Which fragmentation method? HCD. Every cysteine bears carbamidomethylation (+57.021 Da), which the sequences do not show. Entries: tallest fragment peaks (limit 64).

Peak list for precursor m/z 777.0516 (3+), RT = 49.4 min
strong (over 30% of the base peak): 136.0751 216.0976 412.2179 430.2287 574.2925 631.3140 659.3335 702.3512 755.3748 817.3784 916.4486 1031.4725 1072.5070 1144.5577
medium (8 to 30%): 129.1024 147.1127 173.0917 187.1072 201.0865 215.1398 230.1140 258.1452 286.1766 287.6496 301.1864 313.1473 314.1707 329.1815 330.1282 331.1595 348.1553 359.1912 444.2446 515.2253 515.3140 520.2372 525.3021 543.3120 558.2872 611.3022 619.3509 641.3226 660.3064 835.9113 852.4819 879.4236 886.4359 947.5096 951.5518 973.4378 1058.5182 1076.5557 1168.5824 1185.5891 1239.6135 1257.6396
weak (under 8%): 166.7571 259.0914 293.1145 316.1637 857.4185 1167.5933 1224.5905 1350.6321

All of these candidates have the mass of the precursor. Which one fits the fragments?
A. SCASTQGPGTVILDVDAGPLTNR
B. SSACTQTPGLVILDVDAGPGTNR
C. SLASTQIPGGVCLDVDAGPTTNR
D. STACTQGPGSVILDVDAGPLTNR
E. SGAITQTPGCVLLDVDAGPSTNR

Answer: E
Ion types: b and y; matched: 1 for A, 1 for B, 1 for C, 1 for D and 20 for E.

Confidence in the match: almost certain
Assignments:
y5+: 574.2925
y5++: 287.6496
y6+ +G: 631.3140
y6++: 316.1637
y7+ +A: 702.3512
y8+ +D: 817.3784
y9+ +V: 916.4486
y10+ +D: 1031.4725
y11+ +L: 1144.5577
y12+ +L: 1257.6396
y16++: 835.9113
y17++ +T: 886.4359
b3+ +SGA: 216.0976
b4+ +I: 329.1815
b5+ +T: 430.2287
b6+ +Q: 558.2872
b7+ +T: 659.3335
b10+ +PGC: 973.4378
b11+ +V: 1072.5070
b12+ +L: 1185.5891
b5-H2O+: 412.2179
b7-H2O+: 641.3226
a4+: 301.1864
int. IT: 215.1398
int. TQ: 230.1140
int. AIT: 286.1766
int. AGPS: 313.1473
int. DVD: 330.1282
int. TQT: 331.1595
int. ITQT: 444.2446